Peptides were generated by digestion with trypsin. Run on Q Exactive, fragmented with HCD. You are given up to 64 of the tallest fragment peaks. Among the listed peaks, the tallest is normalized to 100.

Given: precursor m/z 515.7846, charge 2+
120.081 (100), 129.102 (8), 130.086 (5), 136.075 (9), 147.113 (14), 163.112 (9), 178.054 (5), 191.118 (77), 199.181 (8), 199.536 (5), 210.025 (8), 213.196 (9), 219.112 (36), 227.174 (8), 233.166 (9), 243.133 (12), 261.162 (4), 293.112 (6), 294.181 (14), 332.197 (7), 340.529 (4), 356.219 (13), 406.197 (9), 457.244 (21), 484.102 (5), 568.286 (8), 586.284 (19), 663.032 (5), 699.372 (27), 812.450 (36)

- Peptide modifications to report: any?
  Nope.

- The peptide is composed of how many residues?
  8 amino acid residues.

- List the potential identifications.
  AFLLEYFK, probability 99%

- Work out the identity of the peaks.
  147.11 is y(1) +K, 294.18 is y(2) +F, 457.24 is y(3) +Y, 586.28 is y(4) +E, 699.37 is y(5) +L, 812.45 is y(6) +L, 219.11 is b(2) +AF, 332.20 is b(3) +L, 129.10 is y(1)-H2O, 130.09 is y(1)-NH3, 191.12 is a(2), 199.18 is internal LL-CO, 227.17 is internal LL, 243.13 is internal LE, 293.11 is internal EY, 356.22 is internal LLE, 406.20 is internal LEY, 120.08 is imm. F, 136.08 is imm. Y

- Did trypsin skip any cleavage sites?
  No missed sites.

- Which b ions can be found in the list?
  b2 and b3.

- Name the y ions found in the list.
  y1, y2, y3, y4, y5 and y6.